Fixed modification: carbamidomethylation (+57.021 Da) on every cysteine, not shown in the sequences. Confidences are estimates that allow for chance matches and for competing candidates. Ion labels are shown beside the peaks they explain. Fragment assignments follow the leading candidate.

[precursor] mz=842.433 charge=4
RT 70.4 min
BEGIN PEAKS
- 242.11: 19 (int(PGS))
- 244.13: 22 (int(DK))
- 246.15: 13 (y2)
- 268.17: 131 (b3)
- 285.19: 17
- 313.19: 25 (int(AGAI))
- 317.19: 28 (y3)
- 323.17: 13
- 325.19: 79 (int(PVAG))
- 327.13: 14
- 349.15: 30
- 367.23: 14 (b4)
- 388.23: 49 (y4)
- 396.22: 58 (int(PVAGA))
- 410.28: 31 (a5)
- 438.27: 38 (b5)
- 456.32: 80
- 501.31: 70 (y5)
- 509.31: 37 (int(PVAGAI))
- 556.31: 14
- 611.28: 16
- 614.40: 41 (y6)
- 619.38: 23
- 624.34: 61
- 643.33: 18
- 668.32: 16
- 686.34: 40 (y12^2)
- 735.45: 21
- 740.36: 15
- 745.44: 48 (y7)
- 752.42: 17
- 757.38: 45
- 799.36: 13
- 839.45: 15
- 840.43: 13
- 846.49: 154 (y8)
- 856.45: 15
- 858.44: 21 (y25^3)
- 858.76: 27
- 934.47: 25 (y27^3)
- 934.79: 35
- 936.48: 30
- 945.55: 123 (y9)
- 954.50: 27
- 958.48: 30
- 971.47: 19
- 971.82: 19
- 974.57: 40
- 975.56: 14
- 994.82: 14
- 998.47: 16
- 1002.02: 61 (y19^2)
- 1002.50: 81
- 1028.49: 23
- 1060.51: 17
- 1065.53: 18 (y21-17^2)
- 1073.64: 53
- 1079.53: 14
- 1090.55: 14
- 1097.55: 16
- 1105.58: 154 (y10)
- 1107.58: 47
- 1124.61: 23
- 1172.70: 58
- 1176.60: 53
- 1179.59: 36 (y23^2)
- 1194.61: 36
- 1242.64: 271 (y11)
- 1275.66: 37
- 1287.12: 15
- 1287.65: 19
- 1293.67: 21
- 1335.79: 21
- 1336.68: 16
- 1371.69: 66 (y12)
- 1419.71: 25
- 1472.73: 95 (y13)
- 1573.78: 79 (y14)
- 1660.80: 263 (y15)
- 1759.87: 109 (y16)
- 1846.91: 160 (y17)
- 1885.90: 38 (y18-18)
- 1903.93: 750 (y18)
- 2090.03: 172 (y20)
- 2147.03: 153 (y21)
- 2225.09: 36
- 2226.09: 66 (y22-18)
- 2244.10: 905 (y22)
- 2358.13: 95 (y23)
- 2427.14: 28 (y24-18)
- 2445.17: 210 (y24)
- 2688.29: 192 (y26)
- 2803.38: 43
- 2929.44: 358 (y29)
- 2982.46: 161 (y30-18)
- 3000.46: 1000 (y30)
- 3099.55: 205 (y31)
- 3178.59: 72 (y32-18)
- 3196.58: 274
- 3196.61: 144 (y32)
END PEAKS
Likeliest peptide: GIPVAGAIDKSNPGSVGSVSTTEHCVTMILAAAR (prob. 98%)
Chemical formula: C142H240N42O48S2
Calculated mass: 3365.7072 Da
Bonds covered: 30 of 33
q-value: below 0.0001
Protein's organism: Sordaria macrospora
Stretches of unproven order: G1-I2, G6-A7, A33-R34

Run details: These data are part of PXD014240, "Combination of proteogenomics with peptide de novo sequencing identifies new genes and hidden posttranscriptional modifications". Sample source (organism): Sordaria macrospora. The sample: strain: R19027 (wild type); genotype: wild type; genome: PRJNA391581; material: mycelium; time: 7 days; medium: BMM liquid medium; method: trypsin digestion, pH 8. The proteins were cleaved with trypsin.